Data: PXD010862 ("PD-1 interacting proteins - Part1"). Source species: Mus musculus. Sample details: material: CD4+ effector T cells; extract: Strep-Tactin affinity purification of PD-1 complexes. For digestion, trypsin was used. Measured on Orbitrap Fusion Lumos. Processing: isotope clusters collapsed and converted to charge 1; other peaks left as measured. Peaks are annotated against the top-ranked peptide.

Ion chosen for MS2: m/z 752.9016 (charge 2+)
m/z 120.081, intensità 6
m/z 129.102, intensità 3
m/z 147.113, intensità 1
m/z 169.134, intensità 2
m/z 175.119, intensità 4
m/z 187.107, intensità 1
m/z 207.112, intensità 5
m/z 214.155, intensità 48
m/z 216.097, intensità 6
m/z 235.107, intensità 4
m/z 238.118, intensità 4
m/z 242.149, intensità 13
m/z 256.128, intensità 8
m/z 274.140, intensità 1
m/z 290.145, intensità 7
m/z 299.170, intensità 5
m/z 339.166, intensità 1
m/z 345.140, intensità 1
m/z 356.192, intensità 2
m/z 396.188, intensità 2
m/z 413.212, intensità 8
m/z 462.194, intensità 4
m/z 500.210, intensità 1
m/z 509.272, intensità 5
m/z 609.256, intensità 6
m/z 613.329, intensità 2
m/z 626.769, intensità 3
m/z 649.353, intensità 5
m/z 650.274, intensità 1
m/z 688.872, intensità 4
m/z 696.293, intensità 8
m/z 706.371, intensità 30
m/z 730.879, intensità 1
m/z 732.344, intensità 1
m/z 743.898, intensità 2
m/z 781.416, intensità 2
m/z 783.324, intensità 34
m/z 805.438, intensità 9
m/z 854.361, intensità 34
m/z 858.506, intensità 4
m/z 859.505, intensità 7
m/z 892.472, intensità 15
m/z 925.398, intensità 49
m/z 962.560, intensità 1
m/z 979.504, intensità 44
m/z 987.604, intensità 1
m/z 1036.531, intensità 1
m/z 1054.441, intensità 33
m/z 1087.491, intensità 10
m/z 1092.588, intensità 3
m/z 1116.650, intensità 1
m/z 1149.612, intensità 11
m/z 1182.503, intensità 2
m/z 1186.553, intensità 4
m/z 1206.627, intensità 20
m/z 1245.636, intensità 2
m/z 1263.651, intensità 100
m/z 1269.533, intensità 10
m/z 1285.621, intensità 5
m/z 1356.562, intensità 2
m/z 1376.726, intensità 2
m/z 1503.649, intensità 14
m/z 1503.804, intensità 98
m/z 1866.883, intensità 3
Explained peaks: 147.113 y1 +K, 649.353 y7, 706.371 y8 +G, 805.438 y9 +V, 892.472 y10 +S, 979.504 y11 +S, 1092.588 y12 +L, 1149.612 y13 +G, 1206.627 y14 +G, 1263.651 y15 +G, 1376.726 y16 +I, 688.872 y16(2+), 242.149 b2 +[Carbamidomethyl]-AI, 299.170 b3 +G, 356.192 b4 +G, 413.212 b5 +G, 613.329 b7 +LS, 129.102 y1-H2O, 1245.636 y15-H2O, 781.416 b9-H2O, 214.155 a2, 743.898 parent-H2O(2+), 187.107 int SV, 256.128 int SSV-H2O, 274.140 int SSV
First choice: [Carbamidomethyl]-AIGGGLSSVGGGSSTIK - 35%